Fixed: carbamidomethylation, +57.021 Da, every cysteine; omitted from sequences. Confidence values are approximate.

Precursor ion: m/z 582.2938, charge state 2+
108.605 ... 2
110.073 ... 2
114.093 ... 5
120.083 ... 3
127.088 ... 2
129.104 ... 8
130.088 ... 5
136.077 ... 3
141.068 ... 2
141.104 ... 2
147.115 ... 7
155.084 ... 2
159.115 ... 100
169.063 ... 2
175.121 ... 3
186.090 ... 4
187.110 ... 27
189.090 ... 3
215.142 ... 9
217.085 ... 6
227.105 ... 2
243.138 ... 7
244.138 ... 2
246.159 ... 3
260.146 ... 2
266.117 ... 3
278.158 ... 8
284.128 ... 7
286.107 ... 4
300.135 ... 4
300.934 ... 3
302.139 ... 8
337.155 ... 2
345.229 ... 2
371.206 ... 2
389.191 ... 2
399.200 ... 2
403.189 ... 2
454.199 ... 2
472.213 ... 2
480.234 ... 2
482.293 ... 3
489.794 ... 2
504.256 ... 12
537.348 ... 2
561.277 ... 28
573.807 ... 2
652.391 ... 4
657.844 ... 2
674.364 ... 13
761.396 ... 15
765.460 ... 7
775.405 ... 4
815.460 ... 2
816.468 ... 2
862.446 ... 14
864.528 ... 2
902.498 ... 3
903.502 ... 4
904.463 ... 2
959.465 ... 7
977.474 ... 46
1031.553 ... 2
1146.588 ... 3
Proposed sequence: SVDTSLGPEMK 0.99
Modified residues: none
Chemical formula: C48H82N12O19S
Theoretical neutral mass: 1162.5540 Da
Precursor error: +16.4 ppm
Matched intensity: 74%
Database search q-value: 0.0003
Observed mass: 1162.573 Da
Annotated peaks: 159.115 a2 | 977.474 y9 | 561.277 y5 | 187.110 b2 | 761.396 y7 | 862.446 y8 | 674.364 y6 | 504.256 y4 | 302.139 b3 | 129.104 y1-H2O | 278.158 y2 | 284.128 b3-H2O | 147.115 y1 | 959.465 y9-H2O | 217.085 internal-DT | 130.088 y1-NH3 | 189.090 internal-TS | 480.234 y9-H2O++ | 227.105 internal-PE | 472.213 b5-H2O | 389.191 y3-H2O | 155.084 internal-GP | 403.189 b4 | 127.088 internal-GP-CO | 260.146 y2-H2O

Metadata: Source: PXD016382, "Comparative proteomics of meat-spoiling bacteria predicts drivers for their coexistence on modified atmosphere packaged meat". Digestion was done with trypsin. For these measurements the instrument was Q Exactive HF-X and fragmentation was done by HCD.